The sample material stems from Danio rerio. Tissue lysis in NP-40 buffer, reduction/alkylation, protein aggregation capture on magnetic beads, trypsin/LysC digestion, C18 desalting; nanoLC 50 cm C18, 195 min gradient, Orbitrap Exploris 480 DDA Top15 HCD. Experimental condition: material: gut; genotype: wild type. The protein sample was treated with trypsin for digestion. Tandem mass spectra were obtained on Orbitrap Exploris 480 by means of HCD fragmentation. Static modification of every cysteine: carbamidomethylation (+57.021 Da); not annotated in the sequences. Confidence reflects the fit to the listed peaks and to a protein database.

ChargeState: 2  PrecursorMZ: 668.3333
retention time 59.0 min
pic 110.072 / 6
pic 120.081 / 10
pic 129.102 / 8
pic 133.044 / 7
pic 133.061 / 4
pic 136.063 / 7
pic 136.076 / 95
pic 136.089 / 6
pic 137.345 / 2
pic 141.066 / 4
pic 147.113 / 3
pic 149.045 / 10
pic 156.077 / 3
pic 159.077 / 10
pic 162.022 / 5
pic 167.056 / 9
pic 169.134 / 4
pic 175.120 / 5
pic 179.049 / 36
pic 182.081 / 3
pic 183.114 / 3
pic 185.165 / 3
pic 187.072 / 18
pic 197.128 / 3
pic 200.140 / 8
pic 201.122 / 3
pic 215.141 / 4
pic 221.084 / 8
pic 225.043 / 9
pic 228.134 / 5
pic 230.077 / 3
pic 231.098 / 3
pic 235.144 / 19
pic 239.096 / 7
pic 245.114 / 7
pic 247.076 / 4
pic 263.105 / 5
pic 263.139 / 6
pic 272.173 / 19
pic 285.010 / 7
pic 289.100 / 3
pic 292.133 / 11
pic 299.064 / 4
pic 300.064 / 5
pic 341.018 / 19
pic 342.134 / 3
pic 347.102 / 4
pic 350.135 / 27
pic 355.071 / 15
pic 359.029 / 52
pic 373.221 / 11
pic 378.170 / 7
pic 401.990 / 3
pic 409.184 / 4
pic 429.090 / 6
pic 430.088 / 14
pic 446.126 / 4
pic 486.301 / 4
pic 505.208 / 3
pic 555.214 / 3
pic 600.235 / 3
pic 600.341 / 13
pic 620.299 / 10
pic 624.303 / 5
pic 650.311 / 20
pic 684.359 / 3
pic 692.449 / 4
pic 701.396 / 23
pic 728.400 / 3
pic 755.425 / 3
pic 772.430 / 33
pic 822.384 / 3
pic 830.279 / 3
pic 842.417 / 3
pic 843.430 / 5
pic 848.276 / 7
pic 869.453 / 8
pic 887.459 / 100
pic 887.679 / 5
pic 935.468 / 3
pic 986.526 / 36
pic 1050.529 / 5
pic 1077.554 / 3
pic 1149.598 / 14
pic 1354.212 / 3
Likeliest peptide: GEYVDATNLTPR - 99%
PTMs: none
Calculated monoisotopic mass: 1334.6466 Da
Matched intensity: 52%
From protein: Beta-hexosaminidase (hexb, A0A8M2BJ34)
Location: 474-485
Organism: Danio rerio
Neutral mass: 1334.652 Da
Interpreted peaks: y1 175.12, y2 272.17, y3 373.22, y4 486.30, y5 600.34, y6 701.40, y7 772.43, y8 887.46, y9 986.53, y10 1149.60, b2 187.07, b3 350.14, y6-NH3 684.36, y8-H2O 869.45, a2 159.08, internal LT-H2O 197.13, internal NL-CO 200.14, internal LT 215.14, internal NL 228.13, internal YV-CO 235.14, internal YV 263.14, internal YVD 378.17, imm Y 136.08